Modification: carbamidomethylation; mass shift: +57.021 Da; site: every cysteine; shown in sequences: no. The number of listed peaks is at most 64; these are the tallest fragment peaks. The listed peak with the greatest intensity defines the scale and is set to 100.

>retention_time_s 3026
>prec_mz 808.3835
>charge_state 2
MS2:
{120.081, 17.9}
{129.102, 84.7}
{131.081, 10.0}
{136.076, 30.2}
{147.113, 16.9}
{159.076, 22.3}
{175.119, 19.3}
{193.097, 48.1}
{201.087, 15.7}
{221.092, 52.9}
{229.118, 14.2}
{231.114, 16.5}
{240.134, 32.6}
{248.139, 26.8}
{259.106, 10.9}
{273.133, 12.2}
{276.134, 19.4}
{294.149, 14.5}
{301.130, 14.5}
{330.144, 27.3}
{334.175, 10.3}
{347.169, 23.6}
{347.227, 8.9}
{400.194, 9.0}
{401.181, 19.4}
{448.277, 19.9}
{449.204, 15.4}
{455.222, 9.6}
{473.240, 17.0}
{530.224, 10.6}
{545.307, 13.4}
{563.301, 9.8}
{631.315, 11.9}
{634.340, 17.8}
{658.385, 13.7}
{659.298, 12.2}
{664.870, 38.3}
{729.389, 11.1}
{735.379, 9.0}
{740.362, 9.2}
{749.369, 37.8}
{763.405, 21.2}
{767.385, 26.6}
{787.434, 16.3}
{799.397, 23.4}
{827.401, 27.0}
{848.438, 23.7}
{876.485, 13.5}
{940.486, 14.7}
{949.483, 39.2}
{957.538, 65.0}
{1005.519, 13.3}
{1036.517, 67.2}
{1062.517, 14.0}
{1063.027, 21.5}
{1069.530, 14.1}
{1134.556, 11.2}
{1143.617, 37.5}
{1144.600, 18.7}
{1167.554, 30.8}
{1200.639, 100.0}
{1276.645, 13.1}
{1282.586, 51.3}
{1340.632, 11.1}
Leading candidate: QFAAEEISSM(ox)VLM(ox)K (0.90)
Modifications: oxidation on M10 and oxidation on M13 | Formula: C69H114N16O24S2 | Precursor error: -6.7 ppm | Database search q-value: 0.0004 | Residues the ladder does not order: Q1-F2, A4-E5, S9-L12
Fragment annotation: imm. F = 120.081 | y(1)-H2O = 129.102 | y(1) = 147.113 | a(2) = 248.139 | b(2)-NH3 = 259.106 | b(2) = 276.134 | y(2) = 294.149 | b(3)-NH3 = 330.144 | b(3) = 347.169 | b(4)-H2O = 400.194 | b(4)-NH3 = 401.181 | b(5)-NH3 = 530.224 | y(6) = 740.362 | y(7)-CH4SO = 763.405 | p-H2O++ = 799.397 | y(7) = 827.401 | y(8)-CH4SO = 876.485 | y(8) = 940.486 | y(9) = 1069.530 | y(12)-CH4SO = 1276.645 | y(12) = 1340.632

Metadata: Proteolytic enzyme: trypsin. Spectrometer: Q Exactive HF.